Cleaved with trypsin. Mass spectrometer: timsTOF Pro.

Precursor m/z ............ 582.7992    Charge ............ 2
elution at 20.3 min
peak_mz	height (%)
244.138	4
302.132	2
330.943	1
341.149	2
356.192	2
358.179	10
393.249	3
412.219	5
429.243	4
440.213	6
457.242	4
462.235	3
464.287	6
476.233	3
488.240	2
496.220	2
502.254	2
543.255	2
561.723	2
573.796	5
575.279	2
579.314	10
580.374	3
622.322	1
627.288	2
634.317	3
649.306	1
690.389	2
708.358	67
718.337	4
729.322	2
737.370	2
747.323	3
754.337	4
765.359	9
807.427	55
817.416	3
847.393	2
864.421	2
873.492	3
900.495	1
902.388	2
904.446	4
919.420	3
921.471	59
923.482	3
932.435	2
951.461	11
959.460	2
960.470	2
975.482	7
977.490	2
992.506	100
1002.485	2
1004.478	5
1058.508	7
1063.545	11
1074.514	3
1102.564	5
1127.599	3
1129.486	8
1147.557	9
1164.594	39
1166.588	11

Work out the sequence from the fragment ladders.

The precursor ion at m/z 582.7992 carries charge 2+, so its neutral mass is 1163.584 Da.

y ions: C-terminus first, starting mass water plus a proton (19.018):
y ion 393.249: +374.231 = an unresolved gap
y ion 464.287: +71.038 = A
y ion 579.314: +115.027 = D
y ion 708.358: +129.044 = E
y ion 807.427: +99.069 = V
y ion 921.471: +114.044 = N
y ion 992.506: +71.035 = A
y ion 1063.545: +71.039 = A
End of the y ladder to MH+: 101.05 = T

Take a proton (1.007) as the start and read the b series from the N-terminus:
b ion 457.242: +456.235 = an unresolved gap
b ion 919.420: +462.178 = an unresolved gap
From the final b ion to the full peptide (MH+, water subtracted): 227.16 = a gap (could be K + V, in either order)

b 919.420 plus y 393.249 differs from the neutral mass plus two protons by 147.07 = F

Combined: TAANVEDAF<227.16>. These steps give only the mass of each gap.

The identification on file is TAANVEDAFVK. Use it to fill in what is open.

VK weighs 227.163, for the gap of 227.16.
Whole peptide: calculated 1163.582 Da, measured 1163.584.

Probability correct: 99%
Peak identities: 992.506 is y9, 708.358 is y6, 921.471 is y8, 807.427 is y7, 1164.594 is precursor, 1063.545 is y10, 579.314 is y5, 975.482 is y9-NH3, 440.213 is b5-NH3, 464.287 is y4, 573.796 is precursor-H2O(2+), 457.242 is b5, 904.446 is y8-NH3, 754.337 is b8-H2O, 919.420 is b9, 393.249 is y3, 902.388 is b9-NH3, 341.149 is b4-NH3, 356.192 is internal-AANV, 488.240 is y9-NH3(2+)